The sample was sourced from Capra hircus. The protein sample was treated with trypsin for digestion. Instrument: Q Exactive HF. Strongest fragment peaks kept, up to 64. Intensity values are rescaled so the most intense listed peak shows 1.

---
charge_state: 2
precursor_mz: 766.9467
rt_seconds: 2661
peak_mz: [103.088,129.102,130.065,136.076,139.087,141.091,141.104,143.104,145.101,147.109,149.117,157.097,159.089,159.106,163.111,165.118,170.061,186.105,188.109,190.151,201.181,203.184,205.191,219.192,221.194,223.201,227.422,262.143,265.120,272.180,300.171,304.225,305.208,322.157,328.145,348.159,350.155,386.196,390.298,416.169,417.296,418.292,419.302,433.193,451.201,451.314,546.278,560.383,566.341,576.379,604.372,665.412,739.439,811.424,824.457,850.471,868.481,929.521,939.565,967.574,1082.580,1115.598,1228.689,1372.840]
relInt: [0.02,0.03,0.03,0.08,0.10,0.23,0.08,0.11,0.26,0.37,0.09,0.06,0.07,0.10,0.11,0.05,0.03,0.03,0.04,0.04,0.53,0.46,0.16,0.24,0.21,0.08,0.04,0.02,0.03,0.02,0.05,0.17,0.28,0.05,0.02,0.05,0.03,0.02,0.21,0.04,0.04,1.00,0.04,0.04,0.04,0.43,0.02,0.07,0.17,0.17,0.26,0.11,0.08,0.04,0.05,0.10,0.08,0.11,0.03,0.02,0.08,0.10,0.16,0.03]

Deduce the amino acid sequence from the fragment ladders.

With m/z 766.9467 and charge 2+, the precursor has a neutral mass of 1531.879 Da.

Beginning at water plus a proton (19.018), read the y ions from the C-terminus:
y1 451.314: +432.296 = K(+304.21)
y2 566.341: +115.027 = D
y3 665.412: +99.071 = V
y5 929.521: +264.109 = tentatively T + Y, order unknown
y6 1115.598: +186.077 = W
Beyond the last y ion, up to the whole peptide (MH+): 417.29 = L/I with the terminal +304.21

We read the b series from the N-terminus, starting from a proton (1.007):
b1 418.292: +417.285 = L/I with the terminal +304.21
b2 604.372: +186.080 = W
b4 868.481: +264.109 = tentatively T + Y, order unknown
b6 1082.580: +214.099 = tentatively D + V, order unknown
Last b -> MH+ - H2O (whole peptide): 432.30 = K(+304.21)

These steps get as far as (itraq8)-LW{264.109}VDK(itraq8), leaving the gaps open. Any L could be I.

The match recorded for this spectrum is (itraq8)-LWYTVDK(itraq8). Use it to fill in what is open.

Gap 264.109 -> YT (264.111)
Whole peptide: calculated 1531.886 Da, measured 1531.879.

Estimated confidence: high, 95%
Explained peaks: immonium Y 136.076, immonium W 159.089, cleaved tag 305.208, a1 390.298, b1 418.292, y1 451.314, y2 566.341, a2 576.379, b2 604.372, y3 665.412, a3 739.439, b4-H2O 850.471, b4 868.481, y5 929.521, b6 1082.580, y6 1115.598